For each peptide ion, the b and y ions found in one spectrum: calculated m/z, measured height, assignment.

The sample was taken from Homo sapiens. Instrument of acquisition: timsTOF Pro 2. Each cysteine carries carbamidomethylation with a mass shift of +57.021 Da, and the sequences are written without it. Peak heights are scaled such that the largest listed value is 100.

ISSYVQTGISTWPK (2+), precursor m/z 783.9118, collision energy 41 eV
peak_mz: 430.245 | intensity: 58 | assignment: y3;
peak_mz: 451.219 | intensity: 84 | assignment: b4;
peak_mz: 531.293 | intensity: 79 | assignment: y4;
peak_mz: 550.287 | intensity: 81 | assignment: b5;
peak_mz: 618.325 | intensity: 28 | assignment: y5;
peak_mz: 678.346 | intensity: 68 | assignment: b6;
peak_mz: 731.409 | intensity: 81 | assignment: y6;
peak_mz: 779.393 | intensity: 100 | assignment: b7;
peak_mz: 788.430 | intensity: 40 | assignment: y7;
peak_mz: 836.415 | intensity: 52 | assignment: b8;
peak_mz: 889.478 | intensity: 78 | assignment: y8;
peak_mz: 1017.536 | intensity: 88 | assignment: y9;
peak_mz: 1116.605 | intensity: 80 | assignment: y10;
peak_mz: 1137.579 | intensity: 79 | assignment: b11;
peak_mz: 1279.668 | intensity: 47 | assignment: y11;
peak_mz: 1366.700 | intensity: 47 | assignment: y12;
peak_mz: 1453.732 | intensity: 40 | assignment: y13

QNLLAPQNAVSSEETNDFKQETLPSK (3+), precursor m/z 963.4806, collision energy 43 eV
peak_mz: 243.109 | intensity: 80 | assignment: b2;
peak_mz: 331.198 | intensity: 37 | assignment: y3;
peak_mz: 356.193 | intensity: 95 | assignment: b3;
peak_mz: 444.282 | intensity: 61 | assignment: y4;
peak_mz: 469.277 | intensity: 71 | assignment: b4;
peak_mz: 539.301 | intensity: 49 | assignment: y9++;
peak_mz: 540.314 | intensity: 73 | assignment: b5;
peak_mz: 545.329 | intensity: 35 | assignment: y5;
peak_mz: 637.367 | intensity: 6 | assignment: b6;
peak_mz: 674.372 | intensity: 47 | assignment: y6;
peak_mz: 802.430 | intensity: 30 | assignment: y7;
peak_mz: 920.434 | intensity: 70 | assignment: y16++;
peak_mz: 930.525 | intensity: 28 | assignment: y8;
peak_mz: 1062.508 | intensity: 56 | assignment: y19++;
peak_mz: 1175.064 | intensity: 100 | assignment: y21++;
peak_mz: 1192.621 | intensity: 44 | assignment: y10;
peak_mz: 1210.582 | intensity: 64 | assignment: y22++;
peak_mz: 1267.125 | intensity: 59 | assignment: y23++;
peak_mz: 1323.667 | intensity: 54 | assignment: y24++;
peak_mz: 1352.680 | intensity: 11 | assignment: b13;
peak_mz: 1407.711 | intensity: 21 | assignment: y12;
peak_mz: 1536.754 | intensity: 26 | assignment: y13

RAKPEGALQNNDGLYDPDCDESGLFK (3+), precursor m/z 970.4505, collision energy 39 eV
peak_mz: 407.265 | intensity: 61 | assignment: y3;
peak_mz: 476.272 | intensity: 66 | assignment: b9++;
peak_mz: 582.336 | intensity: 70 | assignment: b5;
peak_mz: 584.253 | intensity: 82 | assignment: y10++;
peak_mz: 641.766 | intensity: 100 | assignment: y11++;
peak_mz: 647.829 | intensity: 66 | assignment: b12++;
peak_mz: 676.339 | intensity: 51 | assignment: b13++;
peak_mz: 680.361 | intensity: 24 | assignment: y6;
peak_mz: 814.413 | intensity: 47 | assignment: b15++;
peak_mz: 823.478 | intensity: 29 | assignment: b8;
peak_mz: 871.926 | intensity: 77 | assignment: b16++;
peak_mz: 922.886 | intensity: 7 | assignment: y16++;
peak_mz: 951.537 | intensity: 54 | assignment: b9;
peak_mz: 955.419 | intensity: 8 | assignment: y8;
peak_mz: 977.966 | intensity: 82 | assignment: b18++;
peak_mz: 1164.508 | intensity: 35 | assignment: y21++;
peak_mz: 1167.499 | intensity: 39 | assignment: y10;
peak_mz: 1180.016 | intensity: 53 | assignment: b21++;
peak_mz: 1252.043 | intensity: 73 | assignment: b23++;
peak_mz: 1282.526 | intensity: 39 | assignment: y11;
peak_mz: 1294.650 | intensity: 39 | assignment: b12;
peak_mz: 1382.119 | intensity: 58 | assignment: b25++;
peak_mz: 1445.589 | intensity: 17 | assignment: y12;
peak_mz: 1615.694 | intensity: 28 | assignment: y14

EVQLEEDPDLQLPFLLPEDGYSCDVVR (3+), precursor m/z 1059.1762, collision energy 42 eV
peak_mz: 357.177 | intensity: 36 | assignment: b3;
peak_mz: 470.261 | intensity: 73 | assignment: b4;
peak_mz: 599.304 | intensity: 42 | assignment: b5;
peak_mz: 648.780 | intensity: 100 | assignment: y11++;
peak_mz: 705.322 | intensity: 62 | assignment: y12++;
peak_mz: 728.346 | intensity: 32 | assignment: b6;
peak_mz: 735.345 | intensity: 70 | assignment: y6;
peak_mz: 761.864 | intensity: 47 | assignment: y13++;
peak_mz: 843.373 | intensity: 44 | assignment: b7;
peak_mz: 883.925 | intensity: 49 | assignment: y15++;
peak_mz: 898.409 | intensity: 43 | assignment: y7;
peak_mz: 940.426 | intensity: 44 | assignment: b8;
peak_mz: 940.467 | intensity: 46 | assignment: y16++;
peak_mz: 955.430 | intensity: 5 | assignment: y8;
peak_mz: 1055.453 | intensity: 26 | assignment: b9;
peak_mz: 1061.038 | intensity: 51 | assignment: y18++;
peak_mz: 1070.457 | intensity: 44 | assignment: y9;
peak_mz: 1167.078 | intensity: 45 | assignment: y20++;
peak_mz: 1168.537 | intensity: 45 | assignment: b10;
peak_mz: 1296.552 | intensity: 65 | assignment: y11;
peak_mz: 1296.595 | intensity: 26 | assignment: b11;
peak_mz: 1409.637 | intensity: 27 | assignment: y12;
peak_mz: 1409.679 | intensity: 60 | assignment: b12

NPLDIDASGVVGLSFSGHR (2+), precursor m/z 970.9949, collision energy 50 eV
peak_mz: 325.187 | intensity: 63 | assignment: b3;
peak_mz: 369.199 | intensity: 74 | assignment: y3;
peak_mz: 440.214 | intensity: 68 | assignment: b4;
peak_mz: 456.231 | intensity: 46 | assignment: y4;
peak_mz: 553.298 | intensity: 59 | assignment: b5;
peak_mz: 603.300 | intensity: 59 | assignment: y5;
peak_mz: 668.325 | intensity: 80 | assignment: b6;
peak_mz: 690.332 | intensity: 64 | assignment: y6;
peak_mz: 739.362 | intensity: 52 | assignment: b7;
peak_mz: 803.416 | intensity: 70 | assignment: y7;
peak_mz: 826.394 | intensity: 33 | assignment: b8;
peak_mz: 860.437 | intensity: 100 | assignment: y8;
peak_mz: 883.416 | intensity: 77 | assignment: b9;
peak_mz: 959.506 | intensity: 63 | assignment: y9;
peak_mz: 982.484 | intensity: 52 | assignment: b10;
peak_mz: 1058.574 | intensity: 59 | assignment: y10;
peak_mz: 1081.552 | intensity: 17 | assignment: b11;
peak_mz: 1115.596 | intensity: 33 | assignment: y11;
peak_mz: 1202.628 | intensity: 49 | assignment: y12;
peak_mz: 1251.658 | intensity: 23 | assignment: b13;
peak_mz: 1273.665 | intensity: 65 | assignment: y13;
peak_mz: 1388.692 | intensity: 7 | assignment: y14;
peak_mz: 1485.758 | intensity: 50 | assignment: b15;
peak_mz: 1501.776 | intensity: 67 | assignment: y15;
peak_mz: 1572.790 | intensity: 15 | assignment: b16

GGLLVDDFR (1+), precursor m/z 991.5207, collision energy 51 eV
peak_mz: 437.214 | intensity: 94 | assignment: y3;
peak_mz: 552.241 | intensity: 97 | assignment: y4;
peak_mz: 555.314 | intensity: 100 | assignment: b6;
peak_mz: 651.310 | intensity: 87 | assignment: y5;
peak_mz: 764.394 | intensity: 74 | assignment: y6;
peak_mz: 877.478 | intensity: 81 | assignment: y7

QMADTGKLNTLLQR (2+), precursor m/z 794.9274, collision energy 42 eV
peak_mz: 260.106 | intensity: 59 | assignment: b2;
peak_mz: 303.178 | intensity: 63 | assignment: y2;
peak_mz: 416.262 | intensity: 43 | assignment: y3;
peak_mz: 446.170 | intensity: 42 | assignment: b4;
peak_mz: 529.346 | intensity: 44 | assignment: y4;
peak_mz: 547.218 | intensity: 66 | assignment: b5;
peak_mz: 604.240 | intensity: 60 | assignment: b6;
peak_mz: 630.393 | intensity: 49 | assignment: y5;
peak_mz: 744.436 | intensity: 37 | assignment: y6;
peak_mz: 857.520 | intensity: 100 | assignment: y7;
peak_mz: 985.615 | intensity: 49 | assignment: y8;
peak_mz: 1042.637 | intensity: 18 | assignment: y9;
peak_mz: 1143.684 | intensity: 42 | assignment: y10;
peak_mz: 1258.711 | intensity: 28 | assignment: y11;
peak_mz: 1329.749 | intensity: 45 | assignment: y12

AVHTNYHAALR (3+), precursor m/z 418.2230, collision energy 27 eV
peak_mz: 288.203 | intensity: 33 | assignment: y2;
peak_mz: 308.172 | intensity: 35 | assignment: b3;
peak_mz: 359.240 | intensity: 33 | assignment: y3;
peak_mz: 422.725 | intensity: 45 | assignment: y7++;
peak_mz: 430.277 | intensity: 47 | assignment: y4;
peak_mz: 473.249 | intensity: 78 | assignment: y8++;
peak_mz: 523.262 | intensity: 31 | assignment: b5;
peak_mz: 541.778 | intensity: 82 | assignment: y9++;
peak_mz: 567.336 | intensity: 100 | assignment: y5;
peak_mz: 686.326 | intensity: 29 | assignment: b6;
peak_mz: 730.399 | intensity: 20 | assignment: y6;
peak_mz: 844.442 | intensity: 23 | assignment: y7;
peak_mz: 894.422 | intensity: 4 | assignment: b8;
peak_mz: 945.490 | intensity: 25 | assignment: y8

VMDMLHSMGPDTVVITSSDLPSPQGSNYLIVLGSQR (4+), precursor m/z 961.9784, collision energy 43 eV
peak_mz: 330.195 | intensity: 44 | assignment: y6++;
peak_mz: 390.210 | intensity: 31 | assignment: y3;
peak_mz: 447.231 | intensity: 44 | assignment: y4;
peak_mz: 560.315 | intensity: 46 | assignment: y5;
peak_mz: 581.833 | intensity: 36 | assignment: y10++;
peak_mz: 590.268 | intensity: 15 | assignment: b5;
peak_mz: 607.754 | intensity: 40 | assignment: b11++;
peak_mz: 658.278 | intensity: 63 | assignment: b12++;
peak_mz: 659.383 | intensity: 76 | assignment: y6;
peak_mz: 707.812 | intensity: 26 | assignment: b13++;
peak_mz: 717.889 | intensity: 36 | assignment: y13++;
peak_mz: 727.327 | intensity: 28 | assignment: b6;
peak_mz: 757.346 | intensity: 100 | assignment: b14++;
peak_mz: 766.415 | intensity: 80 | assignment: y14++;
peak_mz: 772.468 | intensity: 99 | assignment: y7;
peak_mz: 809.931 | intensity: 34 | assignment: y15++;
peak_mz: 813.888 | intensity: 33 | assignment: b15++;
peak_mz: 814.359 | intensity: 3 | assignment: b7;
peak_mz: 858.457 | intensity: 88 | assignment: y16++;
peak_mz: 864.412 | intensity: 36 | assignment: b16++;
peak_mz: 885.552 | intensity: 48 | assignment: y8;
peak_mz: 907.928 | intensity: 42 | assignment: b17++;
peak_mz: 914.999 | intensity: 86 | assignment: y17++;
peak_mz: 945.399 | intensity: 17 | assignment: b8;
peak_mz: 972.513 | intensity: 24 | assignment: y18++;
peak_mz: 1002.421 | intensity: 26 | assignment: b9;
peak_mz: 1008.957 | intensity: 36 | assignment: b19++;
peak_mz: 1016.029 | intensity: 39 | assignment: y19++;
peak_mz: 1048.615 | intensity: 18 | assignment: y9;
peak_mz: 1059.545 | intensity: 13 | assignment: y20++;
peak_mz: 1065.499 | intensity: 40 | assignment: b20++;
peak_mz: 1099.473 | intensity: 3 | assignment: b10;
peak_mz: 1110.069 | intensity: 30 | assignment: y21++;
peak_mz: 1114.026 | intensity: 7 | assignment: b21++;
peak_mz: 1157.542 | intensity: 11 | assignment: b22++;
peak_mz: 1162.658 | intensity: 14 | assignment: y10;
peak_mz: 1166.611 | intensity: 31 | assignment: y22++;
peak_mz: 1214.500 | intensity: 3 | assignment: b11;
peak_mz: 1249.690 | intensity: 3 | assignment: y11;
peak_mz: 1306.711 | intensity: 12 | assignment: y12;
peak_mz: 1315.548 | intensity: 17 | assignment: b12;
peak_mz: 1414.616 | intensity: 27 | assignment: b13;
peak_mz: 1480.677 | intensity: 15 | assignment: b28++;
peak_mz: 1513.685 | intensity: 7 | assignment: b14;
peak_mz: 1559.790 | intensity: 28 | assignment: y30++;
peak_mz: 1626.769 | intensity: 4 | assignment: b15

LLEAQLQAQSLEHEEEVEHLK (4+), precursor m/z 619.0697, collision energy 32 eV
peak_mz: 260.197 | intensity: 42 | assignment: y2;
peak_mz: 356.218 | intensity: 8 | assignment: b3;
peak_mz: 427.255 | intensity: 42 | assignment: b4;
peak_mz: 442.230 | intensity: 48 | assignment: y7++;
peak_mz: 526.298 | intensity: 51 | assignment: y4;
peak_mz: 555.314 | intensity: 70 | assignment: b5;
peak_mz: 625.367 | intensity: 46 | assignment: y5;
peak_mz: 639.802 | intensity: 99 | assignment: y10++;
peak_mz: 668.398 | intensity: 80 | assignment: b6;
peak_mz: 696.344 | intensity: 67 | assignment: y11++;
peak_mz: 739.860 | intensity: 92 | assignment: y12++;
peak_mz: 754.409 | intensity: 39 | assignment: y6;
peak_mz: 796.456 | intensity: 59 | assignment: b7;
peak_mz: 803.889 | intensity: 97 | assignment: y13++;
peak_mz: 839.408 | intensity: 100 | assignment: y14++;
peak_mz: 867.493 | intensity: 82 | assignment: b8;
peak_mz: 883.452 | intensity: 54 | assignment: y7;
peak_mz: 903.437 | intensity: 66 | assignment: y15++;
peak_mz: 959.979 | intensity: 67 | assignment: y16++;
peak_mz: 1012.495 | intensity: 40 | assignment: y8;
peak_mz: 1149.553 | intensity: 55 | assignment: y9;
peak_mz: 1278.596 | intensity: 40 | assignment: y10

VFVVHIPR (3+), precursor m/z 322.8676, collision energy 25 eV
peak_mz: 272.172 | intensity: 55 | assignment: y2;
peak_mz: 385.256 | intensity: 100 | assignment: y3;
peak_mz: 522.315 | intensity: 62 | assignment: y4;
peak_mz: 621.383 | intensity: 11 | assignment: y5;
peak_mz: 720.452 | intensity: 98 | assignment: y6

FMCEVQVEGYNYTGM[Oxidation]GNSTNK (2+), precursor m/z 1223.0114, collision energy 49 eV
peak_mz: 439.147 | intensity: 100 | assignment: b3;
peak_mz: 449.235 | intensity: 81 | assignment: y4;
peak_mz: 620.300 | intensity: 85 | assignment: y6;
peak_mz: 667.258 | intensity: 86 | assignment: b5;
peak_mz: 795.316 | intensity: 66 | assignment: b6;
peak_mz: 894.385 | intensity: 38 | assignment: b7;
peak_mz: 925.404 | intensity: 41 | assignment: y9;
peak_mz: 1023.427 | intensity: 81 | assignment: b8;
peak_mz: 1202.511 | intensity: 55 | assignment: y11;
peak_mz: 1243.512 | intensity: 67 | assignment: b10;
peak_mz: 1365.574 | intensity: 64 | assignment: y12;
peak_mz: 1422.595 | intensity: 45 | assignment: y13;
peak_mz: 1520.618 | intensity: 48 | assignment: b12;
peak_mz: 1621.666 | intensity: 11 | assignment: b13

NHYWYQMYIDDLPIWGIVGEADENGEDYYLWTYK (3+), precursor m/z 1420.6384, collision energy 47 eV
peak_mz: 411.224 | intensity: 100 | assignment: y3;
peak_mz: 597.303 | intensity: 36 | assignment: y4;
peak_mz: 710.387 | intensity: 81 | assignment: y5;
peak_mz: 892.374 | intensity: 76 | assignment: b6;
peak_mz: 976.913 | intensity: 32 | assignment: y16++;
peak_mz: 1048.472 | intensity: 83 | assignment: b16++;
peak_mz: 1154.548 | intensity: 56 | assignment: b18++;
peak_mz: 1204.540 | intensity: 96 | assignment: y20++;
peak_mz: 1490.666 | intensity: 92 | assignment: b25++;
peak_mz: 1694.232 | intensity: 9 | assignment: b28++